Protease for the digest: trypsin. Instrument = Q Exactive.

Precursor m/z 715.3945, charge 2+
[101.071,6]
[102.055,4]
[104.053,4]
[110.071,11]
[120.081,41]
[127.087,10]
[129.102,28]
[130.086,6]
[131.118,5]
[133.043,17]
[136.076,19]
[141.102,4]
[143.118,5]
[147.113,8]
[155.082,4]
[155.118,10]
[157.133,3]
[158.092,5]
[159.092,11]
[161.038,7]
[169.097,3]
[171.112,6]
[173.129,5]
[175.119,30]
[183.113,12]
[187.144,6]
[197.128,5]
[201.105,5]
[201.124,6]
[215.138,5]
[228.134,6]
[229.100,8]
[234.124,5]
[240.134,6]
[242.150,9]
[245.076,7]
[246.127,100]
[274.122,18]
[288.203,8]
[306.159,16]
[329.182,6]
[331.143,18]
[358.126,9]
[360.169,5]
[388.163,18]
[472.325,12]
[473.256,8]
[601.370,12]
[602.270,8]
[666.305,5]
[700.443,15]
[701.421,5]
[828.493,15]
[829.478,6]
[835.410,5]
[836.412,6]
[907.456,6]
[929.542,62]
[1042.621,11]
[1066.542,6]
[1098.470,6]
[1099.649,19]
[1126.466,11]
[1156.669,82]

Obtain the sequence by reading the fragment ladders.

The neutral mass is 1428.774 Da for the 2+ precursor at m/z 715.3945.

The y ladder begins at 19.018 (water plus a proton) and is read from the C-terminus:
y1 175.119: +156.101 = R
y2 288.203: +113.084 = L/I
y4 472.325: +184.122 = a gap that fits A + L/I (order open)
y5 601.370: +129.045 = E
y6 700.443: +99.073 = V
y7 828.493: +128.050 = Q
y8 929.542: +101.049 = T
y9 1042.621: +113.079 = L/I
y10 1099.649: +57.028 = G
y11 1156.669: +57.020 = G
End of the y ladder to MH+: 273.11 = a gap that fits C(+57.02) + L/I, or S + W (order open)

b ions, from the N-terminus, starting at a proton (1.007):
b2 274.122: +273.115 = a gap that fits C(+57.02) + L/I, or S + W (order open)
b3 331.143: +57.021 = G
b4 388.163: +57.020 = G

Reading, N- to C-terminus: <273.115>GGLTQVE<184.122>LR (unresolved stretches are given as masses). L stands for leucine or isoleucine, which have the same mass.

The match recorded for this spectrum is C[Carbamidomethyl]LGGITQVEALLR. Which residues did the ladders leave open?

273.115: C[Carbamidomethyl]L, 273.115 by calculation
184.122: AL, 184.121 by calculation
Whole peptide: calculated 1428.776 Da, measured 1428.774.

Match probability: 99%
Annotated peaks:
- 101.07: Imm-Q
- 102.06: Imm-E
- 133.04: a1
- 143.12: int LG-CO
- 158.09: y1-NH3
- 171.11: int LG
- 175.12: y1
- 187.14: int IT-CO
- 197.13: int IT-H2O
- 215.14: int IT
- 228.13: int QV
- 246.13: a2
- 274.12: b2
- 288.20: y2
- 329.18: int TQV
- 331.14: b3
- 360.17: a4
- 388.16: b4
- 472.33: y4
- 601.37: y5
- 700.44: y6
- 828.49: y7
- 929.54: y8
- 1042.62: y9
- 1099.65: y10
- 1156.67: y11